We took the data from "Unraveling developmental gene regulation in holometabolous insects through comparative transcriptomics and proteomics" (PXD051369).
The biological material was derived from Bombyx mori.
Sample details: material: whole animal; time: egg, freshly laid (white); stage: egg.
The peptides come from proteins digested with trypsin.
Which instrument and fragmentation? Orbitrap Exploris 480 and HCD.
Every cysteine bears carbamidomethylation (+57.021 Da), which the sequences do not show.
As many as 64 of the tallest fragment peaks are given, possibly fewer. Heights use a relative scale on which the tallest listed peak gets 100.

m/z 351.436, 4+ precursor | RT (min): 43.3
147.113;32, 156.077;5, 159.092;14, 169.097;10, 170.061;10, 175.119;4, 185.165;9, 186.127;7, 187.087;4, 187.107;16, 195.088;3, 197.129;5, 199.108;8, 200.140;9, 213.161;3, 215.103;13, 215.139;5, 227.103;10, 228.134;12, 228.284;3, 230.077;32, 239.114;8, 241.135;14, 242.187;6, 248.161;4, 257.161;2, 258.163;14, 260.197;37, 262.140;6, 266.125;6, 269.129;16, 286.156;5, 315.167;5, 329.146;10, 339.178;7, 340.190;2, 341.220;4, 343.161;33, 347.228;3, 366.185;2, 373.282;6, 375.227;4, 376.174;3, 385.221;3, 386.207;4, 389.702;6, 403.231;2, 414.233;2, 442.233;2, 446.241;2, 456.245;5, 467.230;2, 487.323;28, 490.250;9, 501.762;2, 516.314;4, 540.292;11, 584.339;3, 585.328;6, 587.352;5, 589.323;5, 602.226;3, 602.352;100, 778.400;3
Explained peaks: 147.11 -> y1, 403.23 -> y3, 540.29 -> y4, 339.18 -> y5²⁺, 778.40 -> y6, 389.70 -> y6²⁺, 446.24 -> y7²⁺, 286.16 -> b2, 257.16 -> y2-H2O, 385.22 -> y3-H2O, 386.21 -> y3-NH3, 501.76 -> y8-H2O²⁺, 258.16 -> a2, 159.09 -> immonium W
Suggested sequence: WVPEITHHQQK, probability 99%
Modifications: none
Formula: C64H95N19O17
Calculated monoisotopic mass: 1401.7153 Da
Explained intensity: 17%
Backbone bonds with an ion: 7 of 10
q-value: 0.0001
Protein match: Cdc42 homolog (101742319, A0A8R2AXP0)
Observed mass: 1401.715 Da
Order taken from the database: W1-V2, P3-E4